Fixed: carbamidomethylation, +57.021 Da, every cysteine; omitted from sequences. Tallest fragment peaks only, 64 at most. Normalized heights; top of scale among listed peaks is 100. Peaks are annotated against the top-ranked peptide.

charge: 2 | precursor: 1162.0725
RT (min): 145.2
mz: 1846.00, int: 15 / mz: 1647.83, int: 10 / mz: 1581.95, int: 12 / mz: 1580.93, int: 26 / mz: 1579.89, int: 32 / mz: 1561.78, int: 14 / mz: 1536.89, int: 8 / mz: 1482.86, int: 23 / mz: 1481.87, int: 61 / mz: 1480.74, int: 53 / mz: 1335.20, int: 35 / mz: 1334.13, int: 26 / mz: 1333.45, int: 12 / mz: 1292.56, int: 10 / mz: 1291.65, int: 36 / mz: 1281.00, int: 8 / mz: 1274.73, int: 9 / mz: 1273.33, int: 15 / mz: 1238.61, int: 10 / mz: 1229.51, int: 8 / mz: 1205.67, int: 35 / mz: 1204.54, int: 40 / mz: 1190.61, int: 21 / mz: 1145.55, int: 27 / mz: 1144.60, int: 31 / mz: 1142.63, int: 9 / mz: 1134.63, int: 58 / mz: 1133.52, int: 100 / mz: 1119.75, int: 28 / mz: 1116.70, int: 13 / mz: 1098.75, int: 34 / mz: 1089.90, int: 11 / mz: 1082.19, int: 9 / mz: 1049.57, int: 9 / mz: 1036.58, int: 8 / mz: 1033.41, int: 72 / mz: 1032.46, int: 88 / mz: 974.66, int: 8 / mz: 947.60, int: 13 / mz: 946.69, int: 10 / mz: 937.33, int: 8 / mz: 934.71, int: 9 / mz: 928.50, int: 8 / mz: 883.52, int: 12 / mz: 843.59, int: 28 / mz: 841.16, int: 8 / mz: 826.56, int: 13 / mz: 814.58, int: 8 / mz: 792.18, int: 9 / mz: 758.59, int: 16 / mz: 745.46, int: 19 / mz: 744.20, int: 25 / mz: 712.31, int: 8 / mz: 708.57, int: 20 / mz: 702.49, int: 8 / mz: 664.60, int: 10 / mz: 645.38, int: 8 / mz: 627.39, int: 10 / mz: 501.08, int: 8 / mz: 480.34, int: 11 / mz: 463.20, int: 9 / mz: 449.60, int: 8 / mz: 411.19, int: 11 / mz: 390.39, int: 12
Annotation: 708.57 -> y6 | 1032.46 -> y9 | 1133.52 -> y10 | 1204.54 -> y11 | 1480.74 -> y13 | 1579.89 -> y14 | 645.38 -> b6 | 744.20 -> b7 | 843.59 -> b8 | 1119.75 -> b10 | 1190.61 -> b11 | 1291.65 -> b12 | 1116.70 -> y10-NH3 | 1561.78 -> y14-H2O | 937.33 -> y17-H2O++ | 627.39 -> b6-H2O | 1846.00 -> b17-H2O | 1033.41 -> y9 13C | 1134.63 -> y10 13C | 1205.67 -> y11 13C | 1292.56 -> b12 13C | 1481.87 -> y13 13C | 1580.93 -> y14 13C
Best match: MDVSPDVVFEATPNLFTLDGR
Conf.: 0.90
Other candidates: none found
Formula: C103H159N25O34S; Calculated mass: 2322.1202 Da; Error: +4.4 ppm; Bonds covered: 7 of 20; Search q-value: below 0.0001; Protein match: Translocation and assembly module subunit TamB (tamB, P39321); Residues: 963-983; Organism: Escherichia coli; Observed mass: 2322.130 Da

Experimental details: Derived from Escherichia coli. The peptides come from proteins digested with trypsin. MS2 spectra: CID, acquired on LTQ Orbitrap Elite. Fragment tolerance: 0.5 m/z.